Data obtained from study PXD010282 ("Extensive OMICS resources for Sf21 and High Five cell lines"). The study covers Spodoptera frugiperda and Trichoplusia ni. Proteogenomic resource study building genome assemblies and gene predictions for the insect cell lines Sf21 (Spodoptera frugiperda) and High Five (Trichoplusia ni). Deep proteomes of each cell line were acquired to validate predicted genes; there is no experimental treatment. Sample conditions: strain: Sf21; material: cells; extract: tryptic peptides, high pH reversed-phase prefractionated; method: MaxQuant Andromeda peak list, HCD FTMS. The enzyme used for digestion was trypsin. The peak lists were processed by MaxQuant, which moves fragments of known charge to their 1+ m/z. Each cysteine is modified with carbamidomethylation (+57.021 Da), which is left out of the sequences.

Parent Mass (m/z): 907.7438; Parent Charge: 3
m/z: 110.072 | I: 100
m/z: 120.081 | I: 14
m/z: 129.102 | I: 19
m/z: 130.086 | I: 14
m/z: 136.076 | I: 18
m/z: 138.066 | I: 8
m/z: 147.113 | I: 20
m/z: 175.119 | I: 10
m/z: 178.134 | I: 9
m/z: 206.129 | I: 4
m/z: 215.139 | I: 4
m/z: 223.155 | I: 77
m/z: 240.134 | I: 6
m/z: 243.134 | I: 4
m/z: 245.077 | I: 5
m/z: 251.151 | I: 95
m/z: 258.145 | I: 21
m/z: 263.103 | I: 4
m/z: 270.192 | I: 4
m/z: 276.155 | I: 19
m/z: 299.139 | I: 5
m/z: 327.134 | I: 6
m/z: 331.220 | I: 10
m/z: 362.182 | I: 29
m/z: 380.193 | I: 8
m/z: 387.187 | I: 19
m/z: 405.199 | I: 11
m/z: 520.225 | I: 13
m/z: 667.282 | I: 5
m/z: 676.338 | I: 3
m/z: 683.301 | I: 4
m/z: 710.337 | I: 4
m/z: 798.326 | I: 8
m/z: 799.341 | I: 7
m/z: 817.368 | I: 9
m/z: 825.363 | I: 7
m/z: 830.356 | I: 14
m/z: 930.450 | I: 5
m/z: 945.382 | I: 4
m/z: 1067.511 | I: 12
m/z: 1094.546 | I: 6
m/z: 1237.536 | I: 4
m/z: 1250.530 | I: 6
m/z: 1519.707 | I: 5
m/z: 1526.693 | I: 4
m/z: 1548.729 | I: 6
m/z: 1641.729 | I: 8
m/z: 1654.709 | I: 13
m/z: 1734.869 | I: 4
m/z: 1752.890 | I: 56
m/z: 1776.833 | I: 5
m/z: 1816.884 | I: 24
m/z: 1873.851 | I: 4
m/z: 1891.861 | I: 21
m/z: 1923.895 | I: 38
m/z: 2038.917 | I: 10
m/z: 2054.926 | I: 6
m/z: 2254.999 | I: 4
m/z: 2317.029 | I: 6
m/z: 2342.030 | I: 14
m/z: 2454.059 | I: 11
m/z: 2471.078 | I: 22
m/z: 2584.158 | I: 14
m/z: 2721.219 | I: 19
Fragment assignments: immonium H 110.072 | immonium F 120.081 | y1-H2O 129.102 | y1-NH3 130.086 | immonium Y 136.076 | y1 147.113 | internal LE-CO 215.139 | a2 223.155 | internal LE 243.134 | internal DE 245.077 | b2 251.151 | y2-H2O 258.145 | internal FD 263.103 | internal LR 270.192 | y2 276.155 | b3-H2O 362.182 | b3 380.193 | y3-H2O 387.187 | y3 405.199 | y4 520.225 | b6 683.301 | b7 798.326 | y6 830.356 | y7 945.382 | b9 1067.511 | b14 1548.729 | y14 1654.709 | b16 1776.833 | b17-H2O 1873.851 | b17 1891.861 | y16 1923.895 | y17 2038.917 | b18 2054.926 | y19 2254.999 | b20 2317.029 | y20 2342.030 | y21-NH3 2454.059 | y21 2471.078 | y22 2584.158 | parent 2721.219
Candidate: HLESTDDLRPPGTELDDYFDEEK (very high)
PTMs: none | Elemental formula: C117H173N29O46 | Theoretical neutral mass: 2720.2089 Da | Precursor mass error: +0.2 ppm | Intensity explained: 77% | Backbone bonds with an ion: 15 of 22 | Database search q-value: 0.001 | Observed mass: 2720.210 Da